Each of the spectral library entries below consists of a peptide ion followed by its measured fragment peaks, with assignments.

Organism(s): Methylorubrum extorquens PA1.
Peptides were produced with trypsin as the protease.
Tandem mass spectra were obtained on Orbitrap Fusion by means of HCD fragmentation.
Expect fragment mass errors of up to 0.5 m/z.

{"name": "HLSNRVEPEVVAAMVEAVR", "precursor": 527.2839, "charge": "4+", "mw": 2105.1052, "productMz": [120.08, 143.16, 175.16, 185.08, 201.20, 203.17, 227.07, 229.15, 233.18, 234.11, 235.17, 251.15, 252.08, 262.17, 263.04, 287.33, 289.05, 345.27, 418.41, 419.30, 425.54, 448.43, 454.05, 456.38, 459.24, 462.51, 471.05, 474.32, 475.38, 476.13, 477.26, 483.79, 517.45, 518.39, 532.06, 567.33, 568.15, 573.39, 574.52, 580.64, 581.41, 582.09, 617.10, 618.30, 622.18, 629.50, 631.17, 631.92, 666.68, 667.44, 702.28, 703.19, 704.53, 764.47, 767.95, 775.45, 791.51, 792.59, 793.75, 836.56, 846.71, 866.83, 925.46, 1062.71], "relInt": [7, 8, 11, 10, 10, 12, 7, 8, 26, 13, 6, 18, 7, 10, 8, 9, 13, 23, 17, 12, 6, 8, 8, 6, 11, 7, 6, 92, 19, 6, 6, 10, 10, 18, 67, 21, 10, 77, 16, 8, 79, 49, 23, 7, 11, 8, 100, 40, 83, 10, 56, 9, 26, 7, 12, 13, 10, 29, 10, 13, 7, 7, 7, 6], "ann": ["", "", "y1", "", "", "", "", "", "b2-H2O", "", "", "b2", "", "", "", "y5++", "", "y3", "", "", "", "", "", "y4-H2O", "", "", "", "y4", "y4 iso1", "", "", "", "", "", "b9++", "", "", "y5", "y5 iso1", "", "b10++", "", "", "", "", "", "b11++", "", "b12++", "", "b13++", "", "y6", "", "", "y7", "", "", "", "b7", "", "", "", "b9"]}
Confidence: firm